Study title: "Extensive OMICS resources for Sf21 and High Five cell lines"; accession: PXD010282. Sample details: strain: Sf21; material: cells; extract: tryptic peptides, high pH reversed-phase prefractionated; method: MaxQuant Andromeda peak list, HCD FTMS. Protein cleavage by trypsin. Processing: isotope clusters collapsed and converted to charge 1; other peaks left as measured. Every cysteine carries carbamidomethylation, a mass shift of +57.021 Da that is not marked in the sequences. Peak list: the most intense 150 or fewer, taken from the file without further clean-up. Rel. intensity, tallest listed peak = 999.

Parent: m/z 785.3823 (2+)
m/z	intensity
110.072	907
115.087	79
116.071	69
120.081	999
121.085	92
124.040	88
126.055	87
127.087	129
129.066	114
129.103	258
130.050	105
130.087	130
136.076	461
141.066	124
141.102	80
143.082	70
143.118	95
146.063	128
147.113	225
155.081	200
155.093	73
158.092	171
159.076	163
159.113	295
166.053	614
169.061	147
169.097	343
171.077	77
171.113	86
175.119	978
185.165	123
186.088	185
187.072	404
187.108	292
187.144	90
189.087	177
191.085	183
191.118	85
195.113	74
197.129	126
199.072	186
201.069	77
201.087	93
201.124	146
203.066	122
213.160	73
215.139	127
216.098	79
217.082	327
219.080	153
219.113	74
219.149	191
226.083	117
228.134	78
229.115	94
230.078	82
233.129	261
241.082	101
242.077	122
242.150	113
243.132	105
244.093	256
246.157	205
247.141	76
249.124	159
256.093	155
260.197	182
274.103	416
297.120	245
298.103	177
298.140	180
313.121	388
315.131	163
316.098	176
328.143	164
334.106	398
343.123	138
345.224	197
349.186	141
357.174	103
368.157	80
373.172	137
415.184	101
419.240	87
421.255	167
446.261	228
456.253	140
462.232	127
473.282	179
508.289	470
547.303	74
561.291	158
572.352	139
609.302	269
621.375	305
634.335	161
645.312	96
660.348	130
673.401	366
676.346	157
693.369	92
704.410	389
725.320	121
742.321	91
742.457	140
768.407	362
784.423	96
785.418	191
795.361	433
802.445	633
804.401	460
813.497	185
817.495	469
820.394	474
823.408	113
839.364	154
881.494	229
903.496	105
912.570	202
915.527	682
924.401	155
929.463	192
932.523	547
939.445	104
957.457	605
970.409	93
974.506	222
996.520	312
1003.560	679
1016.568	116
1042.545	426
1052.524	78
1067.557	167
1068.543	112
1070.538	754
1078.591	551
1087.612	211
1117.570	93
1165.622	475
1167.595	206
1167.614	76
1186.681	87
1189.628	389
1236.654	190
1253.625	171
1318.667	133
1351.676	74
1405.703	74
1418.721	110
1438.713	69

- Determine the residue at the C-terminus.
  R, that is, arginine.

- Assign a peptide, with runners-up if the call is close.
  MSDASYLETVQGLR
How sure: firm
Competing matches: -

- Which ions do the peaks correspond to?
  [(136.076, "immonium Y"), (158.092, "y1-17"), (175.119, "y1"), (191.085, "a2"), (201.069, "b2-18"), (219.080, "b2"), (256.093, "int. SDA-18"), (274.103, "int. SDA"), (316.098, "b3-18"), (334.106, "b3"), (345.224, "y3"), (456.253, "y4-17"), (473.282, "y4"), (572.352, "y5"), (673.401, "y6"), (676.346, "y12^2+"), (802.445, "y7"), (915.527, "y8"), (1078.591, "y9"), (1165.622, "y10"), (1236.654, "y11"), (1351.676, "y12"), (1438.713, "y13")]